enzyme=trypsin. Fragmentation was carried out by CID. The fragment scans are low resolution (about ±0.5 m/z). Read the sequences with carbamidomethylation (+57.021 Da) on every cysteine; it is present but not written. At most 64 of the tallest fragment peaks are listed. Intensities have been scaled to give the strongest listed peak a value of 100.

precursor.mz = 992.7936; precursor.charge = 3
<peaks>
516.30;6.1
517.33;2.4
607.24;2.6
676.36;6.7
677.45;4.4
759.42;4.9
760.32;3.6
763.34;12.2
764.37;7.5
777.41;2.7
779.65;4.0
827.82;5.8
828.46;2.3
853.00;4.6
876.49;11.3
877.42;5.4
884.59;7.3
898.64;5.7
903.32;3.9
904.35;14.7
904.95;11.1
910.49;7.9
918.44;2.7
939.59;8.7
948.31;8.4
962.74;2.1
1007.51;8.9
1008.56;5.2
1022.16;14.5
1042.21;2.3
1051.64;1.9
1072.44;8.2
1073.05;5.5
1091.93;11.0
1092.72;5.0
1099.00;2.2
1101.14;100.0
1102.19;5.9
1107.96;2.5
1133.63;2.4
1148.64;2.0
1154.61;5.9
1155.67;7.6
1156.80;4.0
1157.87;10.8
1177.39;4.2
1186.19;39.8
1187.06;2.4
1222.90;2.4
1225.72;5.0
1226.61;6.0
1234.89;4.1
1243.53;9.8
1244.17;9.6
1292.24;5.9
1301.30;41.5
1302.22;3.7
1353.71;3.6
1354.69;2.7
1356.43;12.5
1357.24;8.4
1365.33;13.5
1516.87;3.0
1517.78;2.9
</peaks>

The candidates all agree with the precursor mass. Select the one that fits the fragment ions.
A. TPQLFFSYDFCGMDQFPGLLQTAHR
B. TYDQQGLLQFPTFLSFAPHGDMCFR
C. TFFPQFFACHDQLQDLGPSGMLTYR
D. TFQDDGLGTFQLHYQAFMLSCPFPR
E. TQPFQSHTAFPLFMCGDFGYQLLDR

Choice D, TFQDDGLGTFQLHYQAFMLSCPFPR. The b and y ions that match come to 1 for A, 2 for B, 3 for C, 18 for D and 1 for E.

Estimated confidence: almost certain
Fragment matches: 763.34: y_6 | 876.49: y_7 | 1243.53: y_21^2 | 1007.51: y_8 | 948.31: y_15^2 | 1072.44: y_17^2 | 764.37: y_6 iso1 | 676.36: y_5 | 516.30: y_4 | 1154.61: y_9 | 877.42: y_7 iso1 | 1008.56: y_8 iso1 | 1225.72: y_10 | 1353.71: y_11 | 1516.87: y_12 | 1517.78: y_12 iso1 | 1354.69: y_11 iso1 | 918.44: b_9-NH3 | 777.41: b_7 | 607.24: b_5 | 517.33: y_4 iso1